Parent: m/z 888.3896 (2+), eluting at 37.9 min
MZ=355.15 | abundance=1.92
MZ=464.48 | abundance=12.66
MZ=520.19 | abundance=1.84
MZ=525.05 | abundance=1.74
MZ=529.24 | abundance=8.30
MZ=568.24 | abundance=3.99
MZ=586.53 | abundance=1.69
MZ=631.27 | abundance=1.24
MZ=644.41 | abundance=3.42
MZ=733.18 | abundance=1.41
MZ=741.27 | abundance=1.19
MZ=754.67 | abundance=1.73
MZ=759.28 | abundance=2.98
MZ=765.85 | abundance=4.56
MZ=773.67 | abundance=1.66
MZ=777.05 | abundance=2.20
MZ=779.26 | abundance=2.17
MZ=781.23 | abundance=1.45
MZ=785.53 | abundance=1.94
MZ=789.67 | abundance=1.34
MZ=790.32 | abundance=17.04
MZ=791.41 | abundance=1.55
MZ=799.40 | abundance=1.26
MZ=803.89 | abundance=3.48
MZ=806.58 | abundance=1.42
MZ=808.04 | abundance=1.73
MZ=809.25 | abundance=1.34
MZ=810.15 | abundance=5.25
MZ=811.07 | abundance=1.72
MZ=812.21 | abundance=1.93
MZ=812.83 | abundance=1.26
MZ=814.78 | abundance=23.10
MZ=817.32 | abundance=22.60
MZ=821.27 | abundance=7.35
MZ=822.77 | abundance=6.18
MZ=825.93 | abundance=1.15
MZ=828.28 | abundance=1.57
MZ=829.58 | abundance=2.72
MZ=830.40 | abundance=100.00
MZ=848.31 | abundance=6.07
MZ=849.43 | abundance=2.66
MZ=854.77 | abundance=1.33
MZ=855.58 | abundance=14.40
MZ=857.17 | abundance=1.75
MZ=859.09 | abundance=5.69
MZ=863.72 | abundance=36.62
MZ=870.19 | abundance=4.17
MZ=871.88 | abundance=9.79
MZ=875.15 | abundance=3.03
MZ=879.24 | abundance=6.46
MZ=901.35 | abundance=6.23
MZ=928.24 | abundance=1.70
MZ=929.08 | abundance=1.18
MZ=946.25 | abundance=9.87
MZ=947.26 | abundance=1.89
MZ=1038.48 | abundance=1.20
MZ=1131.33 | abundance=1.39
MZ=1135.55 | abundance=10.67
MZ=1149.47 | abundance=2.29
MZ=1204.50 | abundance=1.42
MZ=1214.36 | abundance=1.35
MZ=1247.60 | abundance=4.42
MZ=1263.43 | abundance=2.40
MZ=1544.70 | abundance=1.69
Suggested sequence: [Acetyl]-ATSATS[Phospho]PHAPGFPAEGR 0.60; or [Acetyl]-ATS[Phospho]ATSPHAPGFPAEGR 0.20; or [Acetyl]-AT[Phospho]SATSPHAPGFPAEGR 0.10; or [Acetyl]-ATSAT[Phospho]SPHAPGFPAEGR 0.05
The site of the modification is ambiguous.
Protein match: tRNA:m(4)X modification enzyme TRM13 homolog (TRMT13, Q9NUP7)
Ions assigned, assuming the first:
  529.24 y5
  568.24 y11^2
  830.40 y8
  848.31 b9-H3PO4
  849.43 b9-H3PO4 isotope
  875.15 b8
  879.24 precursor-H2O^2
  901.35 y9
  946.25 b9
  947.26 b9 isotope
  1135.55 y11
  1149.47 b12-H3PO4
  1204.50 y12-H3PO4
  1247.60 b12

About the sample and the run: Material from Homo sapiens was analysed. The sample: strain: HEK293T; material: cells; extract: phosphopeptide enrichment (Fe-NTA); fraction: 3. Protease: trypsin. MS2 spectra: CID, acquired on Orbitrap Fusion Lumos. The fragment scans are low resolution (about ±0.5 m/z).